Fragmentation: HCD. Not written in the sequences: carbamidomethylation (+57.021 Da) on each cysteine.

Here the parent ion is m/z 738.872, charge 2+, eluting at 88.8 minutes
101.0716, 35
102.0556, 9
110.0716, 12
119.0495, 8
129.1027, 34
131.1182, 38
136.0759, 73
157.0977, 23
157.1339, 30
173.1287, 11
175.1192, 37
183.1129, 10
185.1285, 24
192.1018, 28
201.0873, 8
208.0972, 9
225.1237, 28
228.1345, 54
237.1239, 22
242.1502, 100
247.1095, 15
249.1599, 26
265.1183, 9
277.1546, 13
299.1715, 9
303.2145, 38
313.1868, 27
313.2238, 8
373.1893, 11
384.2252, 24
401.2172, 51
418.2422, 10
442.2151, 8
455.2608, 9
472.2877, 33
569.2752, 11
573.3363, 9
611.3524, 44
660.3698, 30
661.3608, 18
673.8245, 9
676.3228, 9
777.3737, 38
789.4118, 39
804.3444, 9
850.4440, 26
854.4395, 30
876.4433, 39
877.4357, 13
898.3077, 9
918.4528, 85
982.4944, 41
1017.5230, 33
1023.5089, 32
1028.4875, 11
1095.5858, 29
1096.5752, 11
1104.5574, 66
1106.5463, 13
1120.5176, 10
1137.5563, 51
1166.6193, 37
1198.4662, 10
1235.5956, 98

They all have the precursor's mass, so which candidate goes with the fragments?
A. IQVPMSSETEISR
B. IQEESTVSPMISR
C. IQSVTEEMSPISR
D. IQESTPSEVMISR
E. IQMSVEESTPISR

Result: E, IQMSVEESTPISR. b and y ions that find a matching peak: 3 for A, 4 for B, 4 for C, 4 for D and 11 for E.

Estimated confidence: very high, 99%
Ion assignments: 101.0716 -> imm. Q, 102.0556 -> imm. E, 175.1192 -> y1+, 225.1237 -> b2-NH3+, 242.1502 -> b2+, 373.1893 -> b3+, 442.2151 -> b4-H2O+, 455.2608 -> y4-NH3+, 472.2877 -> y4+, 573.3363 -> y5+, 660.3698 -> y6+, 789.4118 -> y7+, 918.4528 -> y8+, 1017.5230 -> y9+, 1104.5574 -> y10+, 1235.5956 -> y11+